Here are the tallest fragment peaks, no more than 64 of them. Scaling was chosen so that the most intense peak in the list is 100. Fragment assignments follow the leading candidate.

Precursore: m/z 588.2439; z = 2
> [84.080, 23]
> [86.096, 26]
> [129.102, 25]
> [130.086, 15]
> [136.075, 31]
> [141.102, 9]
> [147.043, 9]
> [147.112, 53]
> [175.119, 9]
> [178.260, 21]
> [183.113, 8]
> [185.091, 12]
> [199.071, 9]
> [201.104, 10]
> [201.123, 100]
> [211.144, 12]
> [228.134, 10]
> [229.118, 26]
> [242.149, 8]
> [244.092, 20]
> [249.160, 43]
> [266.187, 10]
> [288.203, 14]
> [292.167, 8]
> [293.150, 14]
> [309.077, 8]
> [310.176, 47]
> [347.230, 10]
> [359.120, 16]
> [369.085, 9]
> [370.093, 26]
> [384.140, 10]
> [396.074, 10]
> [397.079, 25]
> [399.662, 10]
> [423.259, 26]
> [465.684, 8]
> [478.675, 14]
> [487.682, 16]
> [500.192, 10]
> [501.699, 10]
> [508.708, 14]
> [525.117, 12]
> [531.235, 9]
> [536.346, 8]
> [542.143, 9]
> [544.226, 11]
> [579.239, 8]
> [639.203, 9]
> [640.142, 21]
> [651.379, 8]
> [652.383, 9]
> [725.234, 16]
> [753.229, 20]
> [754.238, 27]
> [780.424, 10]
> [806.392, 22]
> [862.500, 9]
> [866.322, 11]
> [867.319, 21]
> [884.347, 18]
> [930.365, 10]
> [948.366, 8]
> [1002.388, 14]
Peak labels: 147.11 (y1 +K); 310.18 (y2 +Y); 423.26 (y3 +L); 536.35 (y4 +I); 651.38 (y5 +D); 780.42 (y6 +E); 396.07 (b3 +D[Cation:Fe]IN); 525.12 (b4 +E); 640.14 (b5 +D); 753.23 (b6 +I); 866.32 (b7 +L); 129.10 (y1-H2O); 130.09 (y1-NH3); 292.17 (y2-H2O); 293.15 (y2-NH3); 725.23 (a6); 579.24 (prec-H2O++); 359.12 (int(NED)); 84.08 (immonium K-NH3); 86.10 (immonium L/I); 136.08 (immonium Y)
ID: DINEDILYK with an iron(III) ion in place of three protons (+52.911 Da) (unlocalised)
Assignment confidence: probable

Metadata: Conditions of this sample: organism: Saccharomyces cerevisiae. Protein digestion was performed with trypsin. Fragmentation mode: HCD.